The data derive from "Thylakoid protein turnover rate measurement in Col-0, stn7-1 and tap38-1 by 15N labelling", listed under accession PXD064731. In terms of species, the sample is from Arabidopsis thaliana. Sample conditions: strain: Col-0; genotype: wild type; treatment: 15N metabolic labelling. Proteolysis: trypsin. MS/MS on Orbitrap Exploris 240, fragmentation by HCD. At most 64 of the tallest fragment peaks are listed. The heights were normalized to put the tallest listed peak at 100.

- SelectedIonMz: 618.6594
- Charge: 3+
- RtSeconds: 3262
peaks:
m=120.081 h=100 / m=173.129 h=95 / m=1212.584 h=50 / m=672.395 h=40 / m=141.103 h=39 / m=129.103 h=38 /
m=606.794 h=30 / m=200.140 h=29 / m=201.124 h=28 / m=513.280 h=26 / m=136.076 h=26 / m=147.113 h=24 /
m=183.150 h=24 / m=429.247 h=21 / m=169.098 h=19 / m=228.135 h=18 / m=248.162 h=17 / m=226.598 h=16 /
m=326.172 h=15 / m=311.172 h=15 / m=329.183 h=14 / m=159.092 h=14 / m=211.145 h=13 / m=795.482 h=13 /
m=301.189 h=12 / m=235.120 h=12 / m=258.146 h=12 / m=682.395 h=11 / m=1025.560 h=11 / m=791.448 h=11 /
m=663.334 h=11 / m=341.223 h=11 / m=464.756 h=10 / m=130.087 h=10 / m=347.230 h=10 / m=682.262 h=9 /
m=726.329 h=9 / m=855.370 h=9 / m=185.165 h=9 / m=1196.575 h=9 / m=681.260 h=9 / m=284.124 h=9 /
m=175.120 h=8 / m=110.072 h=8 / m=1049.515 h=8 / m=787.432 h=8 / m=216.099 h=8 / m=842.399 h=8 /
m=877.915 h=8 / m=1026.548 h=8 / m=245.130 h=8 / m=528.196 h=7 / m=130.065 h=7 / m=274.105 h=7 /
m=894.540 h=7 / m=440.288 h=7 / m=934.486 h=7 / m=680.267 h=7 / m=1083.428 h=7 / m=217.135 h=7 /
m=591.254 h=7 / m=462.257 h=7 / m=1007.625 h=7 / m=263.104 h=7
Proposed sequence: SIGASLIPFIEHNDANR
Probability correct: 0.99
Theoretical neutral mass: 1852.9432 Da
Mass error: +7.1 ppm
Bond coverage: 8 of 16
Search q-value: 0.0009
Precursor neutral mass: 1852.956 Da
Cleavage: one end was not made by the enzyme
Order taken from the database: S1-I2, S5-L6, P8-I10, H12-N16
Labelled peaks:
120.081  imm F
173.129  a2+
1212.584  y10+
606.794  y10++
201.124  b2+
311.172  b4-H2O+
329.183  b4+
301.189  a4+
258.146  b3+
663.334  y11++
726.329  y6+
855.370  y7+
175.120  y1+
110.072  imm H
216.099  internal GAS